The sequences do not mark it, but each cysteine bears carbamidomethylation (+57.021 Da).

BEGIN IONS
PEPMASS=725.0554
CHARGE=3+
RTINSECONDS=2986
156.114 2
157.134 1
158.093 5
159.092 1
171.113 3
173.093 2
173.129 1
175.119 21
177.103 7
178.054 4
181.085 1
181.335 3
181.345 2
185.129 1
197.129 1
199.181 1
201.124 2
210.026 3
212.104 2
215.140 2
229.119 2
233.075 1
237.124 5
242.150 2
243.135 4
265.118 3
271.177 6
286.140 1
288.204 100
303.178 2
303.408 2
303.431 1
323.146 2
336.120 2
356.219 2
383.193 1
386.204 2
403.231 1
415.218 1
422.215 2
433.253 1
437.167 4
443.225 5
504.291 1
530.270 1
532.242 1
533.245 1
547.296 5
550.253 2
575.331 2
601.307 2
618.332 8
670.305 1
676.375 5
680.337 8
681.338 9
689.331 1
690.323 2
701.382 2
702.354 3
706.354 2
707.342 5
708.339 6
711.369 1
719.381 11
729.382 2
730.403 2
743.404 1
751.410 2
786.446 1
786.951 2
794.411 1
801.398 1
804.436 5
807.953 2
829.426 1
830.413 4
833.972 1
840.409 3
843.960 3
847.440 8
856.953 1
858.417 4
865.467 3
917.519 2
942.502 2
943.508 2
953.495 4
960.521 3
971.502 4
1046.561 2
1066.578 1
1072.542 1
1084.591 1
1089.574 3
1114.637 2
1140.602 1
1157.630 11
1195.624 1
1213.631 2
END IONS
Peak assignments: 175.119 is y(1)+ +R, 433.253 is y(3)+ +SK[Carbamyl], 547.296 is y(4)+ +N, 618.332 is y(5)+ +A, 719.381 is y(6)+ +T, 847.440 is y(7)+ +Q, 960.521 is y(8)+ +I, 1089.574 is y(9)+ +E, 171.113 is b(2)+ +VA, 729.382 is b(8)+, 858.417 is b(9)+ +E, 971.502 is b(10)+ +L, 1084.591 is b(11)+ +L, 1213.631 is b(12)+ +E, 158.093 is y(1)-NH3+, 530.270 is y(4)-NH3+, 601.307 is y(5)-NH3+, 702.354 is y(6)-NH3+, 829.426 is y(7)-H2O+, 830.413 is y(7)-NH3+, 415.218 is y(7)-H2O++, 1072.542 is y(9)-NH3+, 711.369 is b(8)-H2O+, 840.409 is b(9)-H2O+, 953.495 is b(10)-H2O+, 1066.578 is b(11)-H2O+, 1195.624 is b(12)-H2O+, 701.382 is a(8)+, 943.508 is a(10)+, 356.219 is internal LEL
Possible sequences:
1) VATGEGTLELLEIQTANSK[Carbamyl]R (0.90)
Intensity explained: 29% | Cleavages seen: 12 of 19 | Protein match: Methionyl-tRNA formyltransferase (fmt, A0A0S4KV64) | Taxon: Candidatus Nitrospira | Precursor neutral mass: 2172.144 Da | Residues the ladder does not order: V1-A2, T3-L8, S18-K19

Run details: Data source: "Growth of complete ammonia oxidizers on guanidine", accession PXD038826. Taxonomy: Candidatus Nitrospira inopinata. Proteins were proteolysed with trypsin. Precursors were fragmented using HCD; instrument: Q Exactive HF.